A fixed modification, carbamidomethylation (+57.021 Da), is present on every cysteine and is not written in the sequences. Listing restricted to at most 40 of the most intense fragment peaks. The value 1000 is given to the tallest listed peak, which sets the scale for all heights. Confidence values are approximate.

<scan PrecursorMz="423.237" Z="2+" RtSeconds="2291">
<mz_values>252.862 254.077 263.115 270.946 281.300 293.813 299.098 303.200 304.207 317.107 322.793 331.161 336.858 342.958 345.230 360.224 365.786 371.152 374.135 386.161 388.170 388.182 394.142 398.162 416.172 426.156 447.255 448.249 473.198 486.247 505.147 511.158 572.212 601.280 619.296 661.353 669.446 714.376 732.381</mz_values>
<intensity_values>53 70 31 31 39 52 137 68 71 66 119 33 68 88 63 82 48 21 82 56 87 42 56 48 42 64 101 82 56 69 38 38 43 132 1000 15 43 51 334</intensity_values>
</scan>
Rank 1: LAATEGVGK
Estimated probability: 0.95
Next best: none close
Chemical formula: C36H64N10O13
Calculated mass: 844.4654 Da
Bonds covered: 4 of 8
Protein: WD repeat-containing protein 7 (WDR7, E1BEC1)
Location: 869-877
Organism: Bos taurus
Assignments:
y8 732.381
y4 360.224
b5 486.247
y3 303.200
y8-H2O 714.376
y7 661.353

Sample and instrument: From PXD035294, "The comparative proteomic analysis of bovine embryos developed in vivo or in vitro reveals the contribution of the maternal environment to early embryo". Sample organism: Bos taurus. Sample conditions: material: pool of 4 embryos; time: 4-6 cell stage. Digestion of the proteins employed trypsin. Instrument of acquisition: timsTOF.